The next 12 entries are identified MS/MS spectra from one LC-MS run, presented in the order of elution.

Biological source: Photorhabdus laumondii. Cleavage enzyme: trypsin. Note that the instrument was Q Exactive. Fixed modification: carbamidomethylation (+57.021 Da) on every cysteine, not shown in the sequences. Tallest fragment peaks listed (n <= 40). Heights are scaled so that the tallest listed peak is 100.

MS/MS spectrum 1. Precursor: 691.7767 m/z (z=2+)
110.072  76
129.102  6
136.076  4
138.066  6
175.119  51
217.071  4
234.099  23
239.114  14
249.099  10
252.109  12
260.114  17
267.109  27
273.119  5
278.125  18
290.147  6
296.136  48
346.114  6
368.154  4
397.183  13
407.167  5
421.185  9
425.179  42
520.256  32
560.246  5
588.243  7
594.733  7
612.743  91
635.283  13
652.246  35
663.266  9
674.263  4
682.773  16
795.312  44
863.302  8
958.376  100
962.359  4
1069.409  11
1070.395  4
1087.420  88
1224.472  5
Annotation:
| m/z | ion |
|---|---|
| 110.072 | immonium H |
| 136.076 | immonium Y |
| 175.119 | y1 |
| 239.114 | internal TH |
| 249.099 | internal HE-H2O |
| 267.109 | internal HE |
| 273.119 | y2-NH3 |
| 278.125 | b3-H2O |
| 290.147 | y2 |
| 296.136 | b3 |
| 368.154 | internal THE |
| 397.183 | a4 |
| 407.167 | b4-H2O |
| 421.185 | y3 |
| 425.179 | b4 |
| 520.256 | y4 |
| 560.246 | a5 |
| 588.243 | b5 |
| 612.743 | y9++ |
| 635.283 | y5 |
| 663.266 | y10++ |
| 682.773 | precursor-H2O++ |
| 795.312 | y6 |
| 863.302 | b7 |
| 958.376 | y7 |
| 1069.409 | y8-H2O |
| 1070.395 | y8-NH3 |
| 1087.420 | y8 |
| 1224.472 | y9 |
Peptide call: GTHEYCDVMDR, confident
Error: -0.2 ppm | Intensity explained: 86% | Source protein: 2-amino-3-ketobutyrate coenzyme A ligase (kbl, A0A6L9JRC1) | Taxon: Photorhabdus laumondii

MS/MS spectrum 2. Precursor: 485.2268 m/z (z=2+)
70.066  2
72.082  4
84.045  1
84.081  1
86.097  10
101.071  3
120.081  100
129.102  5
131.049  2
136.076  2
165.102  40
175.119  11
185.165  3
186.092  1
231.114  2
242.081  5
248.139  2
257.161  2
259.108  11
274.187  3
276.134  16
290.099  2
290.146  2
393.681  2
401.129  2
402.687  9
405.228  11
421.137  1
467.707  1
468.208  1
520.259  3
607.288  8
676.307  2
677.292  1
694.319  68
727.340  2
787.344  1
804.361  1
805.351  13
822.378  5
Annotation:
| m/z | ion |
|---|---|
| 72.082 | immonium V |
| 84.045 | immonium Q-NH3 |
| 101.071 | immonium Q |
| 120.081 | immonium F |
| 175.119 | y1 |
| 231.114 | internal MV |
| 248.139 | a2 |
| 257.161 | y2-NH3 |
| 259.108 | b2-NH3 |
| 274.187 | y2 |
| 276.134 | b2 |
| 290.099 | internal SSD |
| 402.687 | y7-H2O++ |
| 405.228 | y3 |
| 421.137 | internal SSDM |
| 520.259 | y4 |
| 607.288 | y5 |
| 676.307 | y6-H2O |
| 677.292 | y6-NH3 |
| 694.319 | y6 |
| 804.361 | y7-H2O |
| 805.351 | y7-NH3 |
| 822.378 | y7 |
Peptide call: FQSSDMVR, confident
Error: +0.5 ppm | Intensity explained: 77% | Source protein: Elongation factor 4 (lepA, Q7N1X3) | Taxon: Photorhabdus laumondii

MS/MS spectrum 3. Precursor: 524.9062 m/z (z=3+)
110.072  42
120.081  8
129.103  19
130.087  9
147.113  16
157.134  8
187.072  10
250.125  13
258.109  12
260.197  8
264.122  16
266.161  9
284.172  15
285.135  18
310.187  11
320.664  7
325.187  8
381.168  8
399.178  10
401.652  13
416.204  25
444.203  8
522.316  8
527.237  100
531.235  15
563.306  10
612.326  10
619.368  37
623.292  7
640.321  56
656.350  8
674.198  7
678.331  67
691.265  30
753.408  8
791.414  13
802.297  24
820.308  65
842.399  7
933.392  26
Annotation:
| m/z | ion |
|---|---|
| 110.072 | immonium H |
| 120.081 | immonium F |
| 129.103 | y1-H2O |
| 130.087 | y1-NH3 |
| 147.113 | y1 |
| 264.122 | b4++ |
| 266.161 | y2-H2O |
| 284.172 | y2 |
| 285.135 | b2 |
| 320.664 | b5++ |
| 381.168 | b3-H2O |
| 399.178 | b3 |
| 401.652 | y6-H2O++ |
| 444.203 | y3 |
| 527.237 | b4 |
| 531.235 | y4 |
| 612.326 | a5 |
| 623.292 | b5-NH3 |
| 640.321 | b5 |
| 691.265 | y5 |
| 753.408 | b6 |
| 802.297 | y6-H2O |
| 820.308 | y6 |
| 933.392 | y7 |
Peptide call: HFNQLIECSCHK, confident
Error: -0.3 ppm | Intensity explained: 68% | Source protein: Bifunctional chorismate mutase/prephenate dehydratase (pheA, A0A6L9JQ60) | Taxon: Photorhabdus laumondii

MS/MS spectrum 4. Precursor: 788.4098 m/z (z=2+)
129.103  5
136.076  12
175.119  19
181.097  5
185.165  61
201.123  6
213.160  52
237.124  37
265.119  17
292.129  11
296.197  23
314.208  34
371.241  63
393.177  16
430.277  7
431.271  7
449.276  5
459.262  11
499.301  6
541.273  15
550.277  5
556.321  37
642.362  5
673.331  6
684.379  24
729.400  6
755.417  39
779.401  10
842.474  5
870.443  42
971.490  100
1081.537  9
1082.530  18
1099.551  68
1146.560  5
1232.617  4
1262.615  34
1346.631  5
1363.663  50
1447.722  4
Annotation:
| m/z | ion |
|---|---|
| 136.076 | immonium Y |
| 175.119 | y1 |
| 185.165 | a2 |
| 201.123 | internal VT |
| 213.160 | b2 |
| 237.124 | internal TY-CO |
| 265.119 | internal TY |
| 292.129 | internal YQ |
| 296.197 | b3-H2O |
| 314.208 | b3 |
| 371.241 | y3 |
| 393.177 | internal TYQ |
| 459.262 | b4-H2O |
| 499.301 | y4 |
| 541.273 | y10-H2O++ |
| 550.277 | y10++ |
| 556.321 | y5 |
| 673.331 | y12-H2O++ |
| 684.379 | y6 |
| 755.417 | y7 |
| 779.401 | precursor-H2O++ |
| 870.443 | y8 |
| 971.490 | y9 |
| 1081.537 | y10-H2O |
| 1082.530 | y10-NH3 |
| 1099.551 | y10 |
| 1262.615 | y11 |
| 1346.631 | y12-NH3 |
| 1363.663 | y12 |
Peptide call: LVTYQTDAQGQPVR, confident
Error: -0.1 ppm | Intensity explained: 93% | Source protein: Succinate--CoA ligase [ADP-forming] subunit beta (sucC, Q7N6V5) | Taxon: Photorhabdus laumondii

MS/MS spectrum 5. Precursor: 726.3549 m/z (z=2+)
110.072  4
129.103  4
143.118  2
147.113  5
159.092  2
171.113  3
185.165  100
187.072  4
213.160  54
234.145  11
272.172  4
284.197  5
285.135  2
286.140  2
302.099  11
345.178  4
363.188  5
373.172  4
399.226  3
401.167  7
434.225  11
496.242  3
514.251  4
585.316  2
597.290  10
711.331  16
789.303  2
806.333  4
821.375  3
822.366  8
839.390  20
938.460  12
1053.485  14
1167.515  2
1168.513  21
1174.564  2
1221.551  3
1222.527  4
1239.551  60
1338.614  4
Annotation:
| m/z | ion |
|---|---|
| 129.103 | y1-H2O |
| 143.118 | internal VA-CO |
| 147.113 | y1 |
| 171.113 | internal VA |
| 185.165 | a2 |
| 187.072 | internal AD |
| 213.160 | b2 |
| 234.145 | y2 |
| 284.197 | b3 |
| 286.140 | internal VAD |
| 302.099 | internal ADD |
| 345.178 | y3-H2O |
| 363.188 | y3 |
| 399.226 | b4 |
| 401.167 | internal VADD |
| 434.225 | y4 |
| 496.242 | b5-H2O |
| 514.251 | b5 |
| 597.290 | y5 |
| 711.331 | y6 |
| 821.375 | y7-H2O |
| 822.366 | y7-NH3 |
| 839.390 | y7 |
| 938.460 | y8 |
| 1053.485 | y9 |
| 1168.513 | y10 |
| 1222.527 | y11-NH3 |
| 1239.551 | y11 |
| 1338.614 | y12 |
Peptide call: LVADDVQNYAESK, confident
Error: +0.9 ppm | Intensity explained: 93% | Source protein: Lipopolysaccharide export system protein LptC (lptC, A0A6L9JR91) | Taxon: Photorhabdus laumondii

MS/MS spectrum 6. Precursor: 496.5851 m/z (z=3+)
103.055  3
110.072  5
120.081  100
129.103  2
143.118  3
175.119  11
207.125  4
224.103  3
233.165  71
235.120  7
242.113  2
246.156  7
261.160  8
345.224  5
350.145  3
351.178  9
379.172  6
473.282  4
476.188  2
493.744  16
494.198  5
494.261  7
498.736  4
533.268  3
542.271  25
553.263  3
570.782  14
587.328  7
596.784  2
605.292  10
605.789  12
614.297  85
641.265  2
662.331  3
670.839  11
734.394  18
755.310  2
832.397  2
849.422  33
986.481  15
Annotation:
| m/z | ion |
|---|---|
| 110.072 | immonium H |
| 120.081 | immonium F |
| 175.119 | y1 |
| 207.125 | internal PH-CO |
| 224.103 | internal SGP-H2O |
| 233.165 | a2 |
| 235.120 | internal PH |
| 242.113 | internal SGP |
| 246.156 | y2 |
| 261.160 | b2 |
| 345.224 | y3 |
| 350.145 | internal PHD |
| 379.172 | internal SGPH |
| 473.282 | y4 |
| 493.744 | y8++ |
| 533.268 | y9-H2O++ |
| 542.271 | y9++ |
| 570.782 | y10++ |
| 587.328 | y5 |
| 605.292 | y11-H2O++ |
| 605.789 | y11-NH3++ |
| 614.297 | y11++ |
| 662.331 | y12-NH3++ |
| 670.839 | y12++ |
| 734.394 | y6 |
| 832.397 | y7-NH3 |
| 849.422 | y7 |
| 986.481 | y8 |
Peptide call: FISGPHDFNQVAR, confident
Error: +1.2 ppm | Intensity explained: 92% | Source protein: Uncharacterized protein (GPY51_24375, A0A6L9JSM4) | Taxon: Photorhabdus laumondii

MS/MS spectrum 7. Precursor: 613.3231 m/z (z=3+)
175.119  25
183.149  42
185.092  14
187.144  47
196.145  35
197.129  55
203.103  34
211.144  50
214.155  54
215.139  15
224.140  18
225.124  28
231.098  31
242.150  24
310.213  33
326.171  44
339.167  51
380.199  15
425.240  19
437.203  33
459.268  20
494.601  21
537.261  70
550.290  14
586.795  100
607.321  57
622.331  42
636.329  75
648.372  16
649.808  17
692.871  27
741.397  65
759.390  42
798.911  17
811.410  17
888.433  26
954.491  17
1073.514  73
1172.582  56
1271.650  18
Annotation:
| m/z | ion |
|---|---|
| 175.119 | y1 |
| 183.149 | internal PL-CO |
| 211.144 | internal PL |
| 214.155 | a2 |
| 224.140 | b2-H2O |
| 225.124 | b2-NH3 |
| 242.150 | b2 |
| 310.213 | internal PLV |
| 326.171 | internal LDP |
| 339.167 | b3-H2O |
| 380.199 | y6++ |
| 425.240 | internal DPLV |
| 437.203 | b4-NH3 |
| 459.268 | y4 |
| 494.601 | y13+++ |
| 537.261 | y9++ |
| 550.290 | b5-NH3 |
| 586.795 | y10++ |
| 607.321 | precursor-H2O+++ |
| 622.331 | y5 |
| 636.329 | y11++ |
| 648.372 | b6-H2O |
| 692.871 | y12++ |
| 741.397 | y13++ |
| 759.390 | y6 |
| 798.911 | y14++ |
| 888.433 | y7 |
| 1073.514 | y9 |
| 1172.582 | y10 |
| 1271.650 | y11 |
Peptide call: QLDPLVVGQEHYNVAR, confident
Error: -0.4 ppm | Intensity explained: 81% | Source protein: ATP synthase subunit beta (atpD, Q7NA94) | Taxon: Photorhabdus laumondii

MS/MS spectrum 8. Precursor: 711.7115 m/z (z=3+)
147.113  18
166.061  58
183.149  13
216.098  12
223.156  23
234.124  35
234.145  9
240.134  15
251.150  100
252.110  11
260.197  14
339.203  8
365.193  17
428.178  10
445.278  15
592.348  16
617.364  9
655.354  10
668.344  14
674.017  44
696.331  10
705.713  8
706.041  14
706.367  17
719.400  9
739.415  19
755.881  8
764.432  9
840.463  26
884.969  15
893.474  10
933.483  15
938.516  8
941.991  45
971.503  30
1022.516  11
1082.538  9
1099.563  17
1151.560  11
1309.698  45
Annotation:
| m/z | ion |
|---|---|
| 147.113 | y1 |
| 216.098 | internal NT |
| 223.156 | a2 |
| 251.150 | b2 |
| 252.110 | internal HN |
| 260.197 | y2 |
| 339.203 | internal PLQ |
| 365.193 | b3 |
| 445.278 | y4 |
| 592.348 | y5 |
| 655.354 | y11++ |
| 668.344 | a6 |
| 674.017 | y17+++ |
| 696.331 | b6 |
| 705.713 | precursor-H2O+++ |
| 706.041 | precursor-NH3+++ |
| 706.367 | precursor-NH3+++ 13C |
| 719.400 | y12++ |
| 739.415 | y6 |
| 840.463 | y7 |
| 884.969 | y15++ |
| 933.483 | y16-NH3++ |
| 941.991 | y16++ |
| 971.503 | y8 |
| 1082.538 | y9-NH3 |
| 1099.563 | y9 |
| 1309.698 | y11 |
Peptide call: IHNTTEKPLQMTFFGQLK, confident
Error: +1.8 ppm | Intensity explained: 74% | Source protein: Membrane protein insertase YidC (yidC, A0A6L9JRY3) | Taxon: Photorhabdus laumondii

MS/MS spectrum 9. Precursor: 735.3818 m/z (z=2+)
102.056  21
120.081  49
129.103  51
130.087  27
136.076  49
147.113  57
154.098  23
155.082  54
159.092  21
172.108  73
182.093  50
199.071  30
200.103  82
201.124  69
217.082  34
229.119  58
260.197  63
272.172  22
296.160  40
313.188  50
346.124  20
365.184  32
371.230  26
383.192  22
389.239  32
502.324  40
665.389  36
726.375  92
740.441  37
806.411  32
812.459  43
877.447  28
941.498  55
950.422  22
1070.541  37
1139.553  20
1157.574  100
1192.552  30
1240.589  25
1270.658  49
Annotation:
| m/z | ion |
|---|---|
| 102.056 | immonium E |
| 120.081 | immonium F |
| 129.103 | y1-H2O |
| 130.087 | y1-NH3 |
| 136.076 | immonium Y |
| 147.113 | y1 |
| 172.108 | a2 |
| 182.093 | b2-H2O |
| 199.071 | internal SE-H2O |
| 200.103 | b2 |
| 201.124 | internal LS |
| 217.082 | internal SE |
| 260.197 | y2 |
| 296.160 | b3-NH3 |
| 313.188 | b3 |
| 346.124 | internal SEE |
| 371.230 | y3-H2O |
| 383.192 | b4-NH3 |
| 389.239 | y3 |
| 502.324 | y4 |
| 665.389 | y5 |
| 726.375 | precursor-H2O++ |
| 812.459 | y6 |
| 941.498 | y7 |
| 950.422 | b8-H2O |
| 1070.541 | y8 |
| 1139.553 | y9-H2O |
| 1157.574 | y9 |
| 1192.552 | b10-H2O |
| 1270.658 | y10 |
Peptide call: QALSEEFYLELK, confident
Error: +2.8 ppm | Intensity explained: 81% | Source protein: Bifunctional aspartokinase/homoserine dehydrogenase (thrA, A0A6L9JP66) | Taxon: Photorhabdus laumondii

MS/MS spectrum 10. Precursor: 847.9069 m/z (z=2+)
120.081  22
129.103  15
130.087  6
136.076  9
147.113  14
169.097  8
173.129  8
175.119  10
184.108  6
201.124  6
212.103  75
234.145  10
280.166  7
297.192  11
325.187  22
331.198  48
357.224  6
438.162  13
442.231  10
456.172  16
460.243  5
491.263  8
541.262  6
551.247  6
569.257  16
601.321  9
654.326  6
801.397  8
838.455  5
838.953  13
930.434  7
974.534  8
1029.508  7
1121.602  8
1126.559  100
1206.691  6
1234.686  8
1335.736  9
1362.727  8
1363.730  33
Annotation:
| m/z | ion |
|---|---|
| 120.081 | immonium F |
| 129.103 | y1-H2O |
| 130.087 | y1-NH3 |
| 136.076 | immonium Y |
| 147.113 | y1 |
| 184.108 | internal PN-CO |
| 201.124 | y2-NH3 |
| 212.103 | internal PN |
| 325.187 | internal PNI |
| 438.162 | b4-H2O |
| 456.172 | b4 |
| 491.263 | y4 |
| 541.262 | a5 |
| 551.247 | b5-H2O |
| 569.257 | b5 |
| 654.326 | y5 |
| 801.397 | y6 |
| 930.434 | y7 |
| 1029.508 | y8 |
| 1126.559 | y9 |
Peptide call: EDPNIPVEFYSWAK, confident
Error: +0.3 ppm | Intensity explained: 62% | Source protein: DUF262 domain-containing protein (GPY51_01980, A0A6L9JJ61) | Taxon: Photorhabdus laumondii

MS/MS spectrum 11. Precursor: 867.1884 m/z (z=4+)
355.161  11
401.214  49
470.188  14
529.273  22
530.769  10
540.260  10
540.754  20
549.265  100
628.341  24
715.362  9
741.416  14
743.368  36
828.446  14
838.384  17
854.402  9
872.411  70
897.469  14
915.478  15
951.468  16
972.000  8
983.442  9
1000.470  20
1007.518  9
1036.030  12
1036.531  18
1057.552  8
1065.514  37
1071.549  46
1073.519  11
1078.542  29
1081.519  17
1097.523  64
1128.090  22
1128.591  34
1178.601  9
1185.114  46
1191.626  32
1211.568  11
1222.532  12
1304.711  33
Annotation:
| m/z | ion |
|---|---|
| 355.161 | internal PQE |
| 401.214 | y3 |
| 470.188 | internal PQED |
| 529.273 | y4 |
| 530.769 | b10-H2O++ |
| 540.754 | y9-NH3++ |
| 549.265 | y9++ |
| 628.341 | y5 |
| 715.362 | b7 |
| 743.368 | y6 |
| 828.446 | b8 |
| 854.402 | y7-H2O |
| 872.411 | y7 |
| 897.469 | b9-H2O |
| 915.478 | b9 |
| 972.000 | b17++ |
| 983.442 | y8-NH3 |
| 1000.470 | y8 |
| 1007.518 | b18++ |
| 1036.030 | b19++ |
| 1036.531 | b19++ 13C |
| 1071.549 | b20++ |
| 1078.542 | b10 |
| 1081.519 | y19++ |
| 1097.523 | y9 |
| 1128.090 | b21++ |
| 1128.591 | b21++ 13C |
| 1185.114 | b22++ |
| 1191.626 | b11 |
| 1211.568 | y10 |
| 1304.711 | b12 |
Peptide call: KGEEISALSYLLPQFHEAGAINPQEDVQPER, confident
Error: +0.9 ppm | Intensity explained: 86% | Source protein: Ribonuclease E (rne, A0A6L9JLK5) | Taxon: Photorhabdus laumondii

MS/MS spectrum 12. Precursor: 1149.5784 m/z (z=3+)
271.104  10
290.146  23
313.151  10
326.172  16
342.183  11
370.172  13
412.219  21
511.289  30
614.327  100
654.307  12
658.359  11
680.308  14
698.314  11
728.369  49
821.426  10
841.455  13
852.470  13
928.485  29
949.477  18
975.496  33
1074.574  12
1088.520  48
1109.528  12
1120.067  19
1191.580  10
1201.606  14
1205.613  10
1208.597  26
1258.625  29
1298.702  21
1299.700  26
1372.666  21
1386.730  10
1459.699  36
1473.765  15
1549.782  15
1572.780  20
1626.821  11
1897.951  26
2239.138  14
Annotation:
| m/z | ion |
|---|---|
| 271.104 | b3-H2O |
| 290.146 | y2 |
| 313.151 | internal PSQ |
| 326.172 | internal PEV |
| 342.183 | internal PML |
| 370.172 | b4-H2O |
| 412.219 | internal PSQV |
| 511.289 | internal PSQVV |
| 614.327 | y5 |
| 680.308 | b6-H2O |
| 698.314 | b6 |
| 728.369 | y6 |
| 841.455 | y7 |
| 928.485 | y8 |
| 949.477 | y17++ |
| 1088.520 | y9 |
| 1109.528 | b10 |
| 1120.067 | y20++ |
| 1191.580 | b11-NH3 |
| 1201.606 | y10 |
| 1208.597 | b11 |
| 1258.625 | y11 |
| 1372.666 | y12 |
| 1459.699 | y13 |
| 1549.782 | b14 |
| 1572.780 | y14 |
| 1897.951 | y17 |
| 2239.138 | y20 |
Peptide call: SNSVYFPSQVVPMLPEVLSNGLCSLNPQVDR, confident
Error: +3.6 ppm | Intensity explained: 78% | Source protein: Ribonuclease R (rnr, A0A6L9JSF0) | Taxon: Photorhabdus laumondii